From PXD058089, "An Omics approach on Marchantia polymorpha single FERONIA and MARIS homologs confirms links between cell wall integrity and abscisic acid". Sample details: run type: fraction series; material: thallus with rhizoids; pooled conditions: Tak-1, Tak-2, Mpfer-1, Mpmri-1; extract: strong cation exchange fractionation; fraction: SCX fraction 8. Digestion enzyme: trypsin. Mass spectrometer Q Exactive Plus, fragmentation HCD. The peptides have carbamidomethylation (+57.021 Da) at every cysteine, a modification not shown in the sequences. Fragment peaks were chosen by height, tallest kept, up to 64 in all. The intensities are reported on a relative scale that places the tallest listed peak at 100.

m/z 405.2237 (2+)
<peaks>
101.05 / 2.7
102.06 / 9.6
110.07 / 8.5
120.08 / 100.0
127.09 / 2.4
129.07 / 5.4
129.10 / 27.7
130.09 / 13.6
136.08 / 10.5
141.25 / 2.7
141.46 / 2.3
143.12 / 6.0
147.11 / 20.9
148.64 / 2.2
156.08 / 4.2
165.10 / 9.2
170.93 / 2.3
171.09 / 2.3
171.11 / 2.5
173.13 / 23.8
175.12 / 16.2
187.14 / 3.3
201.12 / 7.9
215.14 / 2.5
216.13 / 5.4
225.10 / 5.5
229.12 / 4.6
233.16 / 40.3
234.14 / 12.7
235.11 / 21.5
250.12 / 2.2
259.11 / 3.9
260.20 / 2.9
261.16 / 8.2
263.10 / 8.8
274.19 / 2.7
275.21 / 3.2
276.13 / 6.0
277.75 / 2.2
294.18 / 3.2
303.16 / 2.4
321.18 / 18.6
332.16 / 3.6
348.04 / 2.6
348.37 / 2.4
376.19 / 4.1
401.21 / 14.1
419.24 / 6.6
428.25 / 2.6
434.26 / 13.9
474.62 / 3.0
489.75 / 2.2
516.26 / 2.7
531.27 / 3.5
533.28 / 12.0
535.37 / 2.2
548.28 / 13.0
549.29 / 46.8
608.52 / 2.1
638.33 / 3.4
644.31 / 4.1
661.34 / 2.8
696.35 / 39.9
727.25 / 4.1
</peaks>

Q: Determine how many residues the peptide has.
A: The peptide is 7 residues long.

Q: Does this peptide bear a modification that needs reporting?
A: No, nothing to report.

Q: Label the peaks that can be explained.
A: immonium F (120.08); y5 (549.29); a2 (233.16); y6 (696.35); y1-H2O (129.10); int LS-CO (173.13); int FD-CO (235.11); y1 (147.11); y3 (321.18); y4 (434.26); y1-NH3 (130.09); y2 (234.14); int FD (263.10); b2 (261.16); int LS (201.12); y2-H2O (216.13); int DL (229.12); b3 (376.19); y5-H2O (531.27); y3-H2O (303.16)

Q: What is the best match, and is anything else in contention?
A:
1. LFDLSSK | almost certain

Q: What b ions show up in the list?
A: b2 and b3.